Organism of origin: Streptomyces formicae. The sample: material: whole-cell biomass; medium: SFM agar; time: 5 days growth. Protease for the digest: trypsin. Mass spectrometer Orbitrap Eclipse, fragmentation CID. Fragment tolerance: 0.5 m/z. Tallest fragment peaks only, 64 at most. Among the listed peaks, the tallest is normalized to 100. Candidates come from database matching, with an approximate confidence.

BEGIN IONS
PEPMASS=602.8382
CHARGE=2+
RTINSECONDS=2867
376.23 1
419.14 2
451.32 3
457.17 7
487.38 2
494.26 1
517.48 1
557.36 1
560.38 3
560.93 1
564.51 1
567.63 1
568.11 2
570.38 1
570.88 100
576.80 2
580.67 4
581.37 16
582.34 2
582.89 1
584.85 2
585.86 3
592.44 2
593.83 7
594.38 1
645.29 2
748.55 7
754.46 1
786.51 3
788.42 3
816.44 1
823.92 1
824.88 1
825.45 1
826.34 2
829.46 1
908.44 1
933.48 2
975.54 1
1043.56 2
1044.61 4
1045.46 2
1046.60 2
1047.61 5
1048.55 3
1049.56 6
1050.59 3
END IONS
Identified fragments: 560.38 (b(3)), 593.83 (precursor-H2O 2+), 786.51 (b(5))
Top hit: [+304.2071]-AALPEM[+15.9949]PR
Reliability: strong
Elemental formula: C46[13C]7H90N12[15N]2O15S | Calculated mass: 1203.6606 Da | Error: +1.0 ppm | Share of listed intensity explained: 6% | Backbone bonds with an ion: 2 of 7 | Precursor neutral mass: 1203.662 Da | Order not shown by the fragments: A1-L3, P4-E5, M6-R8